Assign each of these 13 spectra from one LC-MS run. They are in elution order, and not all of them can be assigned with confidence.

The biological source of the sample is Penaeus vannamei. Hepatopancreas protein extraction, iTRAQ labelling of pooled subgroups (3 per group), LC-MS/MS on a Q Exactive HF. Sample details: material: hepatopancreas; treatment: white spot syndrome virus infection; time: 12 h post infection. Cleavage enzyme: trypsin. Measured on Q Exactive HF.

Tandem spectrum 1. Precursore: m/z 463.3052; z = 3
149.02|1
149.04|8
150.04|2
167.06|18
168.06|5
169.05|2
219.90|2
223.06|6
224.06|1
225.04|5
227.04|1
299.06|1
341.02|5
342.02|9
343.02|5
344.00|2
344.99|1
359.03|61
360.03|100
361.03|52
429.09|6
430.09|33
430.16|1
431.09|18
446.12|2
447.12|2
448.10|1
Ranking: unassigned

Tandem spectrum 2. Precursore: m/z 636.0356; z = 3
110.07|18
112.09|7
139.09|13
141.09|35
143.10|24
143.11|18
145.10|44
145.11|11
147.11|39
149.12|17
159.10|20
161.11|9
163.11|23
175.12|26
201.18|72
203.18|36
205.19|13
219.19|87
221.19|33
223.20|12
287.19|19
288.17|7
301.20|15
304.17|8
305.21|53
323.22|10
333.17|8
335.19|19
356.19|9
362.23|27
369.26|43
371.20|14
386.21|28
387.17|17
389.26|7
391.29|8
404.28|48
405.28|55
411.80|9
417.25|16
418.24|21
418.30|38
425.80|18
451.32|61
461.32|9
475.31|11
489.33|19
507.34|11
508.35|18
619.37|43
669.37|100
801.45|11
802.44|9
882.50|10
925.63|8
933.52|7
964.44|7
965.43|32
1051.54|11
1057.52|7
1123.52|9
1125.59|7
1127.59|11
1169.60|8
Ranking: {"[+304.2054]-K[+304.2054]IASNDPQAPTR": 0.60, "another sequence or form": 0.40}
Peak identities: 112.09 -> imm R-NH3; 175.12 -> y1; 335.19 -> y6^2; 356.19 -> y3-NH3; 369.26 -> b1^2; 425.80 -> b2^2; 461.32 -> b3^2; 619.37 -> b6^2; 669.37 -> y6; 1169.60 -> y11

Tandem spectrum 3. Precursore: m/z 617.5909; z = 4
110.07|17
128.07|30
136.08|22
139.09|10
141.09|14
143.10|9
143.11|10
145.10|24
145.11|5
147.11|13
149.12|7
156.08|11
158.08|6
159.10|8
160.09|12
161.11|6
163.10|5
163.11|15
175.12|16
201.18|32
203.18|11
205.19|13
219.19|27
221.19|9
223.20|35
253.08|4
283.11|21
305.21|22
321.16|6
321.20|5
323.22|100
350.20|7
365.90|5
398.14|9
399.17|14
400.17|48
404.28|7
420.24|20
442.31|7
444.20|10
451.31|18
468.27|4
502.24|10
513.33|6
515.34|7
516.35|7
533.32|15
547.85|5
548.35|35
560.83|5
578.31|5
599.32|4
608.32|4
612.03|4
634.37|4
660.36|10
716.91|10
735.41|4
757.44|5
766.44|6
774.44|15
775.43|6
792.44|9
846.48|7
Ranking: {"[+304.2054]-DLTTGYDSSQPDK[+304.2054]K[+304.2054]": 0.90}
Calculated mass: 2466.3370 Da | Matched intensity: 19% | Backbone bonds with an ion: 8 of 13 | Protein match: Putative phosphoglucomutase-2 (C7M84_004700, A0A3R7MHH8)
Peak identities: 136.08 -> imm Y; 305.21 -> intact tag; 365.90 -> y4^3; 420.24 -> b1; 442.31 -> y2^2; 451.31 -> y1; 533.32 -> b2; 548.35 -> y4^2; 578.31 -> y10^3; 634.37 -> b3; 735.41 -> b4; 792.44 -> b5

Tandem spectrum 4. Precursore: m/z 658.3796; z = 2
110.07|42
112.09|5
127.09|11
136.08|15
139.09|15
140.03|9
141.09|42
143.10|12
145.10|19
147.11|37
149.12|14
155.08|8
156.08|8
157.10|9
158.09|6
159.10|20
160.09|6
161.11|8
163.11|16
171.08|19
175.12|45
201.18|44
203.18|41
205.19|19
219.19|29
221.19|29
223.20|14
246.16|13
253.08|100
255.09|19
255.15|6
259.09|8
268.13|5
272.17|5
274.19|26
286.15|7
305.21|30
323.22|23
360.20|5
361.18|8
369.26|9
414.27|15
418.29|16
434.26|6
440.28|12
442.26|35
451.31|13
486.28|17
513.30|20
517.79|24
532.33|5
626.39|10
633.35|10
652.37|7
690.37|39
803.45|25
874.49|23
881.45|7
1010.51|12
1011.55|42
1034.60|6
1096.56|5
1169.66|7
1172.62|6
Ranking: {"[+304.2054]-HAIGSGGRTR": 0.50, "another sequence or form": 0.50}
Peak identities: 110.07 -> imm H; 112.09 -> imm R-NH3; 158.09 -> y1-NH3; 175.12 -> y1; 414.27 -> a1; 442.26 -> b1; 513.30 -> b2; 626.39 -> b3; 633.35 -> y6; 690.37 -> y7; 803.45 -> y8; 874.49 -> y9

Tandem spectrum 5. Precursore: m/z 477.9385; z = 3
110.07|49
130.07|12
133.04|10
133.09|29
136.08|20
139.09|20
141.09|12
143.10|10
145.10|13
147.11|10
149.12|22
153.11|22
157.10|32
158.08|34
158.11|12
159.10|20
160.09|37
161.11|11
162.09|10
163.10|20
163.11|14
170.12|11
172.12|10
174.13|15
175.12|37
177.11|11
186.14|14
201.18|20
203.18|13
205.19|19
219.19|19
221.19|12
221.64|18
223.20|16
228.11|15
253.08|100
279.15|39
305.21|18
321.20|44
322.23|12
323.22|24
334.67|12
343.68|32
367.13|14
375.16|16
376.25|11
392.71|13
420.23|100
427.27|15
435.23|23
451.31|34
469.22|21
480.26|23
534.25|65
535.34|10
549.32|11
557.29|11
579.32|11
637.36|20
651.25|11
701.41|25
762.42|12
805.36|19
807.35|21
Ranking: {"[+304.2054]-HDINVFINR": 0.65, "another sequence or form": 0.35}
Peak identities: 110.07 -> imm H; 175.12 -> y1; 221.64 -> b1^2; 279.15 -> b2^2; 392.71 -> b4^2; 549.32 -> y4; 557.29 -> b2; 762.42 -> y6

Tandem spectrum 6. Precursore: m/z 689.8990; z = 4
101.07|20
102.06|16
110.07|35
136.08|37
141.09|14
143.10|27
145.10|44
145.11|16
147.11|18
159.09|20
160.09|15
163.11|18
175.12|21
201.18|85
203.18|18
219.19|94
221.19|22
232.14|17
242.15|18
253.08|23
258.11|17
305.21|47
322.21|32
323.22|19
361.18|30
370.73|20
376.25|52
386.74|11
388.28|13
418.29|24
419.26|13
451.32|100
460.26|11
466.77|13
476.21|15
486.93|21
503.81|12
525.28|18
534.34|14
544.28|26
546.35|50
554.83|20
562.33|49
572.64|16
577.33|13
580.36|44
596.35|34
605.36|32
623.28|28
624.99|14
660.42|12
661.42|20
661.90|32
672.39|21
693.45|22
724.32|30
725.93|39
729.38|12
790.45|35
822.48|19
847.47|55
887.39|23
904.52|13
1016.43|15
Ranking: {"[+304.2054]-K[+304.2054]GENATLQENIQELEK[+304.2054]": 0.90}
Calculated mass: 2755.5484 Da | Matched intensity: 30% | Backbone bonds with an ion: 10 of 15 | Protein match: Putative GRIP and coiled-coil domain-containing protein 2 (C7M84_011958, A0A423SZY4)
Peak identities: 101.07 -> imm Q; 102.06 -> imm E; 305.21 -> intact tag; 451.32 -> y1; 466.77 -> y5-H2O^2; 554.83 -> b5^2; 580.36 -> y2; 596.35 -> b6-H2O^2; 605.36 -> b6^2; 661.90 -> b7^2; 693.45 -> y3; 725.93 -> b8^2; 790.45 -> b9^2; 822.48 -> y4; 847.47 -> b10^2

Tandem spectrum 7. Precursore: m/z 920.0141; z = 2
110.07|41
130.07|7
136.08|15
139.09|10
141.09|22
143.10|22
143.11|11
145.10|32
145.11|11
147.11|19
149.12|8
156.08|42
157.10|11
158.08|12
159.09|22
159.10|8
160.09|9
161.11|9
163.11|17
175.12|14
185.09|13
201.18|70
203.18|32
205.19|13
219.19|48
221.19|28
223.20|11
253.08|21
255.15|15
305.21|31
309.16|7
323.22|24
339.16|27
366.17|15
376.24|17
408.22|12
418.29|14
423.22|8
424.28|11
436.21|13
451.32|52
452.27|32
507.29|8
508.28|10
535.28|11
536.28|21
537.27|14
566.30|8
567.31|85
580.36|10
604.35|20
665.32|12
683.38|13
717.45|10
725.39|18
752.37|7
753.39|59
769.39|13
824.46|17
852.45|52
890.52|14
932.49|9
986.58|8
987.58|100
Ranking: {"[+304.2054]-FDWVPPNVEK[+304.2054]": 0.90}
Calculated mass: 1838.0188 Da | Matched intensity: 36% | Backbone bonds with an ion: 7 of 9
Peak identities: 159.09 -> imm W; 309.16 -> int. PPN; 408.22 -> int. VPPN; 424.28 -> a1; 451.32 -> y1; 452.27 -> b1; 567.31 -> b2; 580.36 -> y2; 725.39 -> a3; 753.39 -> b3; 824.46 -> a4; 852.45 -> b4; 890.52 -> y5; 987.58 -> y6

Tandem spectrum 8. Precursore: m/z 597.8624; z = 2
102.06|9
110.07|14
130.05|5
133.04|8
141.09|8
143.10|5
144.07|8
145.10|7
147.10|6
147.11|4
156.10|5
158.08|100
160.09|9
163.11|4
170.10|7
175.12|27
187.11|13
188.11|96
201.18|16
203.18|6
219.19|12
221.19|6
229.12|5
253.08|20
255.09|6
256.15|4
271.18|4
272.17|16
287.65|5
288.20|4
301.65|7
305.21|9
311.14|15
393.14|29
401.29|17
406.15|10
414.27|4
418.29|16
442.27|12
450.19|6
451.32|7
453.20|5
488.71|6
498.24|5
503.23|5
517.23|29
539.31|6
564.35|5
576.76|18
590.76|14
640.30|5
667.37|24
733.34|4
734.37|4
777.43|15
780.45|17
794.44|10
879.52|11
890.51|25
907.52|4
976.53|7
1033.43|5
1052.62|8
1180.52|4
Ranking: {"[+304.2054]-LGFGDILR": 0.60, "another sequence or form": 0.40}
Peak identities: 175.12 -> y1; 271.18 -> y2-NH3; 288.20 -> y2; 401.29 -> y3; 418.29 -> b1; 777.43 -> y7; 794.44 -> b5; 907.52 -> b6

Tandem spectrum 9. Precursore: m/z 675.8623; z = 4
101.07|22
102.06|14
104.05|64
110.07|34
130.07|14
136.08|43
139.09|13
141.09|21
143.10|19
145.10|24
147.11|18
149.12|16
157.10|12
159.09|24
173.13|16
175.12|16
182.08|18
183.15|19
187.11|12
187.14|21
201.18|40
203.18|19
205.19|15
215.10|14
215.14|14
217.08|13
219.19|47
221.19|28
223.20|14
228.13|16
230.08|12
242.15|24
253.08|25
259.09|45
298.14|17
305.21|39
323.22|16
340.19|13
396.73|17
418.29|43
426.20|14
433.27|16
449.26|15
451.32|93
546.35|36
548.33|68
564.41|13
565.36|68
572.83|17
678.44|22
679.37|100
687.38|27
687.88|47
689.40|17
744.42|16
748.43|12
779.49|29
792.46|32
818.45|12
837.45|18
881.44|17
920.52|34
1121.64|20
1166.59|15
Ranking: {"[+304.2054]-GSVMLQMDVDTVNGGLTLNK[+304.2054]": 0.90}
Calculated mass: 2699.4447 Da | Matched intensity: 35% | Backbone bonds with an ion: 10 of 19 | Protein match: Putative selenium-binding protein 1 (C7M84_005089, A0A3R7PLZ1)
Peak identities: 101.07 -> imm Q; 104.05 -> imm M; 228.13 -> int. GGL; 449.26 -> b2; 451.32 -> y1; 548.33 -> b3; 565.36 -> y2; 678.44 -> y3; 679.37 -> b4; 779.49 -> y4; 792.46 -> b5; 920.52 -> b6; 1166.59 -> b8

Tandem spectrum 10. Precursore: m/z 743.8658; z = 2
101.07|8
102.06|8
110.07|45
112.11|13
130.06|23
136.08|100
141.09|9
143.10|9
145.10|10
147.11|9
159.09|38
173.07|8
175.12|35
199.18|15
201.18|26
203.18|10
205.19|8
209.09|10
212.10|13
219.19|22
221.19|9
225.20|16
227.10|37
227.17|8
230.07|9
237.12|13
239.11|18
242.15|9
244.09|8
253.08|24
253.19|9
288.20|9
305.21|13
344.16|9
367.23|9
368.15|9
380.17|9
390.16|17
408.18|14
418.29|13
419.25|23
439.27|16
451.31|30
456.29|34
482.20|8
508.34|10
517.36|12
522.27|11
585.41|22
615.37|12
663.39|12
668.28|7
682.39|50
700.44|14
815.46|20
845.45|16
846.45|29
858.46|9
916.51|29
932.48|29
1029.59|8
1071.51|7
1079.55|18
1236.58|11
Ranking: {"[+42.0106]-TTYFSYPEPALR": 0.95}
Calculated mass: 1485.7140 Da | Matched intensity: 34% | Backbone bonds with an ion: 7 of 11
Peak identities: 102.06 -> imm E; 136.08 -> imm Y; 175.12 -> y1; 227.10 -> b2-H2O; 288.20 -> y2; 390.16 -> b3-H2O; 408.18 -> b3; 439.27 -> y4-NH3; 456.29 -> y4; 682.39 -> y6; 845.45 -> y7; 932.48 -> y8; 1079.55 -> y9

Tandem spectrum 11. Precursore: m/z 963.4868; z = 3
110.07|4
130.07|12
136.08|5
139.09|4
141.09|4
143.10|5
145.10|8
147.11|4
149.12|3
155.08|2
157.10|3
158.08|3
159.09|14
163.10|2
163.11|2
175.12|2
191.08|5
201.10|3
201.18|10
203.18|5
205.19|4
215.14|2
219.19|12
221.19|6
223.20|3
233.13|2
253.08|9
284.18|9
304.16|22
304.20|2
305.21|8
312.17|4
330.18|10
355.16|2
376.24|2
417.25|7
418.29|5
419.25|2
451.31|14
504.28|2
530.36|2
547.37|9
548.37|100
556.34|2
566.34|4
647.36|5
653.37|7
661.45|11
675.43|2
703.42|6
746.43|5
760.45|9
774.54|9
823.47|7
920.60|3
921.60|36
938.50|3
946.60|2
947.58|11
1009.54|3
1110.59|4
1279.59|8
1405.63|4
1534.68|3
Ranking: {"[+304.2054]-NEVISDDSDWSLITADGLSDK[+304.2054]": 0.98}
Calculated mass: 2887.4548 Da | Matched intensity: 19% | Backbone bonds with an ion: 11 of 20 | Protein match: MAM domain-containing protein (C7M84_015675, A0A423SPZ7)
Peak identities: 159.09 -> imm W; 305.21 -> intact tag; 419.25 -> b1; 451.31 -> y1; 566.34 -> y2; 647.36 -> b3; 653.37 -> y3; 760.45 -> b4; 823.47 -> y5; 938.50 -> y6; 1009.54 -> y7; 1110.59 -> y8; 1279.59 -> b9; 1534.68 -> b11-H2O

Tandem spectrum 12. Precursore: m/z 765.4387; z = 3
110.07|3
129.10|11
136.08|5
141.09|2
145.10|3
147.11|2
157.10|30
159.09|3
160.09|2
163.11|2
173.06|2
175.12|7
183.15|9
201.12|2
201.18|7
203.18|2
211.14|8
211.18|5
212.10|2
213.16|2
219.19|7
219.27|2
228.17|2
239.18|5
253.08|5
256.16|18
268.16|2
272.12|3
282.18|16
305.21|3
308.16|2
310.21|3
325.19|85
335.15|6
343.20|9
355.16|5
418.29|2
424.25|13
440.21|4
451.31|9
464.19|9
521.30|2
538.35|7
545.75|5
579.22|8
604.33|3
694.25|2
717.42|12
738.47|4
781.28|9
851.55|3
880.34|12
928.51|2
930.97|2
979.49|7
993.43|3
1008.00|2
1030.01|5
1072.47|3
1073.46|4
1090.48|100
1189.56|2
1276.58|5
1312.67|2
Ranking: {"[+304.2054]-ANNLPNLDSSILSLSK[+304.2054]": 0.80, "another sequence or form": 0.20}
Peak identities: 451.31 -> y1; 538.35 -> y2; 604.33 -> b3; 717.42 -> b4; 738.47 -> y4; 851.55 -> y5; 928.51 -> b6; 1312.67 -> b10-H2O

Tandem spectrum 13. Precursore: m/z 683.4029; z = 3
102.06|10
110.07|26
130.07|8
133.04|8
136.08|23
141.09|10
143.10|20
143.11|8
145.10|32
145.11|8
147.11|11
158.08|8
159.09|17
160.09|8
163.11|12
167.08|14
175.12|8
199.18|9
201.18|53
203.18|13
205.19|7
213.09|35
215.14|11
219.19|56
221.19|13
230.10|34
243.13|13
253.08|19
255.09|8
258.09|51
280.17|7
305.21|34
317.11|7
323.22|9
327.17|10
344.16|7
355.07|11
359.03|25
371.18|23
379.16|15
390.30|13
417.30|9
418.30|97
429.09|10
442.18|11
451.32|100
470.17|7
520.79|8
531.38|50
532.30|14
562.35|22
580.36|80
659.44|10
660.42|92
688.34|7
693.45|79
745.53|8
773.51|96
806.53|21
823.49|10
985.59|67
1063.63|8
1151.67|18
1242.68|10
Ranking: {"[+304.2054]-IIELPDPC[+57.0215]IIEK[+304.2054]": 0.99}
Calculated mass: 2047.1849 Da | Matched intensity: 63% | Backbone bonds with an ion: 9 of 11 | Protein match: Putative GPI-anchored adhesin-like protein PGA55 isoform X1 (C7M84_016929, A0A423SLK8)
Peak identities: 102.06 -> imm E; 133.04 -> imm C(cam); 213.09 -> int. PD; 215.14 -> int. IE-CO; 230.10 -> int. PC[+57.0215]-CO; 243.13 -> int. IE; 258.09 -> int. PC[+57.0215]; 305.21 -> intact tag; 371.18 -> int. PC[+57.0215]I; 390.30 -> a1; 418.30 -> b1; 451.32 -> y1; 470.17 -> int. PDPC[+57.0215]; 531.38 -> b2; 532.30 -> y6^2; 562.35 -> y2-H2O; 580.36 -> y2; 660.42 -> b3; 693.45 -> y3; 773.51 -> b4; 806.53 -> y4; 985.59 -> b6; 1063.63 -> y6; 1242.68 -> b8